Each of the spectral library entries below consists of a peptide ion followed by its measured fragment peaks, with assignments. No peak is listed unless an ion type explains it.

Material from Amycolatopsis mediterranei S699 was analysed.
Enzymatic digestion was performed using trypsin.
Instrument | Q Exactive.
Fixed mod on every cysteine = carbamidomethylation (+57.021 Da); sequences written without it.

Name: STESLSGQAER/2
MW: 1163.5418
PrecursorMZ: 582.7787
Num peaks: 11
86.097 13 L/I immonium
102.055 10 E immonium
161.092 31 a2
171.076 14 b2-H2O
189.087 18 b2
300.117 31 b3-H2O
560.275 36 y5
647.313 100 y6
760.393 47 y7
847.421 50 y8
976.457 16 y9
Assignment confidence: near certain

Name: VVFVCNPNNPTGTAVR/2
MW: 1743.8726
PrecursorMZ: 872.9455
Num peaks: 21
120.081 16 F immonium
133.042 4 C(cam) immonium
171.149 12 a2
175.119 7 y1
199.145 29 b2
219.150 12 internal VF-CO
247.144 12 internal VF
274.187 4 y2
275.080 5 internal CN
346.211 44 b3
503.292 5 y5
701.392 37 y7
815.430 13 y8
929.477 6 y9
1009.505 5 y10-NH3
1026.534 100 y10
1140.573 33 y11
1141.559 5 b10
1300.607 43 y12
1399.677 12 y13
1546.749 5 y14
Assignment confidence: near certain

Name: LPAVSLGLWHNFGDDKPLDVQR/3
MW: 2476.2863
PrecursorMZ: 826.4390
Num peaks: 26
175.119 13 y1
183.150 33 a2
211.143 54 b2
268.166 42 internal PAV
282.181 47 b3
355.197 11 y6-H2O(2+)
402.246 43 y3
450.273 9 b5-H2O
468.283 10 b5
727.411 100 y6
770.876 26 y13(2+)
771.376 31 y13(2+)+i
788.740 43 y21(3+)
855.496 37 y7
863.915 31 y14(2+)
948.968 70 y16(2+)
970.524 15 y8
1005.513 30 y17(2+)
1049.031 56 y18(2+)
1098.561 32 y19(2+)
1099.064 64 y19(2+)+i
1134.072 45 y20(2+)
1142.571 15 y10
1289.639 13 y11
1403.700 26 y12
1540.768 10 y13
Assignment confidence: near certain